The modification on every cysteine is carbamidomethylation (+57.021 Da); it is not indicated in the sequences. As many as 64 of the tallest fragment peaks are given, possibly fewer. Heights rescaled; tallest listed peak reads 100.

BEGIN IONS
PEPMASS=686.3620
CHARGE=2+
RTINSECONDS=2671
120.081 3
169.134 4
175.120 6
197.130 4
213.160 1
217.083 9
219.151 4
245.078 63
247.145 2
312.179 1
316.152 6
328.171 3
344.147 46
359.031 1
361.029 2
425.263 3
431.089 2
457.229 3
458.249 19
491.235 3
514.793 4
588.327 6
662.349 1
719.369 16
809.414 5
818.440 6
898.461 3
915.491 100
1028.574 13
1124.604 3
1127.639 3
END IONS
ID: DEVLPVMYIHR [99%]
Chemical formula: C62H98N16O17S
Monoisotopic mass: 1370.7017 Da
Share of listed intensity explained: 93%
Cleavages seen: 9 of 10
From protein: Smad nuclear-interacting protein 1 (SNIP1, Q8TAD8)
Organism: Homo sapiens
Peak labels:
915.491	y7+
245.078	b2+
344.147	b3+
458.249	y7++
719.369	y5+
1028.574	y8+
217.083	a2+
316.152	a3+
588.327	y4+
818.440	y6+
175.120	y1+
514.793	y8++
169.134	internal-PV-CO
197.130	internal-PV
1127.639	y9+
425.263	y3+
491.235	internal-PVMY
457.229	b4+
328.171	internal-PVM
898.461	y7-NH3+
312.179	y2+
213.160	internal-VL

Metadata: The sample derives from Homo sapiens. Peptides were fragmented with HCD.